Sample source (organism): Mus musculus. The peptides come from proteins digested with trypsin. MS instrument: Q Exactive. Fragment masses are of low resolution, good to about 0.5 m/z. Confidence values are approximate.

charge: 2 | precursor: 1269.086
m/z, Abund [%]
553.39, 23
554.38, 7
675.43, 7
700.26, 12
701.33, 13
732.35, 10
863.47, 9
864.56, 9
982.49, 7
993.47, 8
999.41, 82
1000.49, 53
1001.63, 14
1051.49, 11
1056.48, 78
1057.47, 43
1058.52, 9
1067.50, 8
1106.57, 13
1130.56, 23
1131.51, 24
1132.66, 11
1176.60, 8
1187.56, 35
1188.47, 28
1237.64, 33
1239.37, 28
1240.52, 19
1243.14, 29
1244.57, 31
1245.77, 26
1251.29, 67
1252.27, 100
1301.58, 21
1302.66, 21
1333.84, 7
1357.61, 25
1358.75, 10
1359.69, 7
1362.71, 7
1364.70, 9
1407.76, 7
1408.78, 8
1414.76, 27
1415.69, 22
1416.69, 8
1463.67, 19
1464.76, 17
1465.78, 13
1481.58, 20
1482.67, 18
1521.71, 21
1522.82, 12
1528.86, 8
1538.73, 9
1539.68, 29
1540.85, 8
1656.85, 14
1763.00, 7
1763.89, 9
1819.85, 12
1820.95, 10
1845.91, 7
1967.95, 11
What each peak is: 732.35: y5, 1056.48: y8, 1187.56: y9, 1301.58: y10, 1414.76: y11, 1656.85: y13, 1819.85: y14, 1481.58: b12, 1067.50: y17-H2O 2+, 1131.51: y18-H2O 2+, 700.26: b6-H2O, 701.33: b6-NH3, 863.47: b7-H2O, 993.47: b8-NH3, 1106.57: b9-NH3, 1463.67: b12-H2O, 982.49: a8, 1057.47: y8 iso1, 1188.47: y9 iso1, 1302.66: y10 iso1, 1415.69: y11 iso1, 1464.76: b12-H2O iso1, 1482.67: b12 iso1, 1820.95: y14 iso1
Best candidate: EQQNAFYEILNMPNLNE(+57.02)EQR
Certainty: less likely
Next best: EQQNAFYE(+57.02)ILNMPNLNEEQR (less likely); EQQNAFYEILNM(+57.02)PNLNEEQR (less likely); EQQNAFYEILNMPNLNEE(+57.02)QR (less likely)
The site of the modification is ambiguous.
Observed mass: 2536.157 Da